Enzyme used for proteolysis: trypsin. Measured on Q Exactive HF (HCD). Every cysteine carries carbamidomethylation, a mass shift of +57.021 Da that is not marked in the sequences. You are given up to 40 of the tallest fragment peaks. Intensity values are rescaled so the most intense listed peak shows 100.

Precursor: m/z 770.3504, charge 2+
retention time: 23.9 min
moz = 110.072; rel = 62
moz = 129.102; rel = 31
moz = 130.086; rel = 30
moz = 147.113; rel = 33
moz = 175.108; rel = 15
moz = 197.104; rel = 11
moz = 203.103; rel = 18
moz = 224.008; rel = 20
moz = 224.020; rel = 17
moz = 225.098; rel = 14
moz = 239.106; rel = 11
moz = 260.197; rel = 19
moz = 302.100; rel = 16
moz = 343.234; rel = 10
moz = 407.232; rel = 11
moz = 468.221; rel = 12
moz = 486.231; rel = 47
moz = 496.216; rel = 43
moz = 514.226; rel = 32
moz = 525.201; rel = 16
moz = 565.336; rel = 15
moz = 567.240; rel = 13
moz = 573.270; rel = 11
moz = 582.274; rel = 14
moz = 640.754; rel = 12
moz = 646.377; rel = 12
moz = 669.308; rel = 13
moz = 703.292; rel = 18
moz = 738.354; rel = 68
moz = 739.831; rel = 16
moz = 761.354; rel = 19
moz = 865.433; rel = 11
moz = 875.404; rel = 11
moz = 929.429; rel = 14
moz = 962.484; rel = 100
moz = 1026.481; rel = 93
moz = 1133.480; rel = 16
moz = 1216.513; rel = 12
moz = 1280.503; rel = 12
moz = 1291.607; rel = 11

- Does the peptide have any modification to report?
  Yep: oxidation on M11.

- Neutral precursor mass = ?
  In daltons, 1538.686, from (m/z − 1.00728) × 2.

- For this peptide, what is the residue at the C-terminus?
  K, lysine.

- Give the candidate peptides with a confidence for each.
  TTSSHPTYEEM(+15.99)IK
Confidence: 99%

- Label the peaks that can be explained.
  110.072 Imm-H; 129.102 y1-H2O; 130.086 y1-NH3; 147.113 y1; 175.108 a2; 197.104 internal-SH-CO; 203.103 b2; 225.098 internal-SH; 260.197 y2; 343.234 y3-CH4SO; 407.232 y3; 486.231 a5; 496.216 b5-H2O; 514.226 b5; 567.240 b10(2+); 573.270 y9-H2O(2+); 582.274 y9(2+); 640.754 b11(2+); 669.308 y11(2+); 738.354 p-CH4SO(2+); 761.354 p-H2O(2+); 865.433 y7-CH4SO; 929.429 y7; 962.484 y8-CH4SO; 1026.481 y8; 1133.480 b10; 1216.513 b11-CH4SO; 1280.503 b11

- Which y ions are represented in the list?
  y1, y2, y3, y7, y8, y9 and y11.